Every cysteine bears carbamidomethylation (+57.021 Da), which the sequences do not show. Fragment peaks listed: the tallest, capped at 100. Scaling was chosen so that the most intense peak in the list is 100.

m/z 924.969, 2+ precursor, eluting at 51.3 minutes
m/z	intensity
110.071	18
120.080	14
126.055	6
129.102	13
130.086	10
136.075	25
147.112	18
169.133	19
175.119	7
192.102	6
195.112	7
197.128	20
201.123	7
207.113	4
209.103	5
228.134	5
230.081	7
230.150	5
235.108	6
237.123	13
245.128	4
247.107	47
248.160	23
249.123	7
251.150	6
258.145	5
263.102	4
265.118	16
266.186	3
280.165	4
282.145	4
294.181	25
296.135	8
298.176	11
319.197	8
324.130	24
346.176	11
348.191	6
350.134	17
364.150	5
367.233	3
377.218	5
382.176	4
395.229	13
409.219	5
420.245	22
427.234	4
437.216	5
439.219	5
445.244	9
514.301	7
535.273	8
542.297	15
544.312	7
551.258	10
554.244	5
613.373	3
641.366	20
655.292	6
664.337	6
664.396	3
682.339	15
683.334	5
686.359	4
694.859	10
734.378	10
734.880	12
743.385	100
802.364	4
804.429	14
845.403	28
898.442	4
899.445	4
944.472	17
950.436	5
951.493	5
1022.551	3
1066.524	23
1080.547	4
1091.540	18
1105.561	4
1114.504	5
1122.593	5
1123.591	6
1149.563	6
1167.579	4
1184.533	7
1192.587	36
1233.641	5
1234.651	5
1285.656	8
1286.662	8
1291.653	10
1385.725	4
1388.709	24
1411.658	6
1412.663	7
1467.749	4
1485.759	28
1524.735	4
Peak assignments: {"y1": 147.112, "y2": 248.160, "y3": 319.197, "y4": 420.245, "y5": 535.273, "y6": 682.339, "y7": 845.403, "y8": 944.472, "y9": 1091.540, "y10": 1192.587, "y11": 1291.653, "y12": 1388.709, "y12^2": 694.859, "y13": 1485.759, "y13^2": 743.385, "b2": 265.118, "y1-H2O": 129.102, "y1-NH3": 130.086, "y2-H2O": 230.150, "y13-H2O": 1467.749, "y13-H2O^2": 734.378, "b2-H2O": 247.107, "b3-H2O": 346.176, "a2": 237.123, "internal VP-CO": 169.133, "internal PP": 195.112, "internal VP": 197.128, "internal TV": 201.123, "internal FD-CO": 235.108, "internal TF": 249.123, "internal FD": 263.102, "internal TVP-H2O": 280.165, "internal VPP": 294.181, "internal TVP": 298.176, "internal VTF": 348.191, "internal FDT": 364.150, "internal TVPP": 395.229, "internal PVTF": 445.244, "internal PPVTF": 542.297, "internal PVTFV": 544.312, "internal PPVTFV": 641.366, "F immonium": 120.080, "Y immonium": 136.075, "y13-H2O^2+i": 734.880}
Match: YTVPPVTFVYFDTATK 0.90
Mods: none; Chemical formula: C90H129N17O25; Bonds covered: 14 of 15; Order not shown by the fragments: Y1-T2

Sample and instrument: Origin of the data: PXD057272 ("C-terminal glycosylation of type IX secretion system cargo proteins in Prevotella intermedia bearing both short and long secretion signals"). Species of origin: Prevotella intermedia ATCC 25611 = DSM 20706. Conditions of this sample: strain: ATCC 25611; medium: brain-heart infusion and tryptic soy broth with hemin, vitamin K and cysteine; time: 24 h growth. The digesting enzyme was trypsin. Mass spectrometer: Orbitrap Fusion Lumos.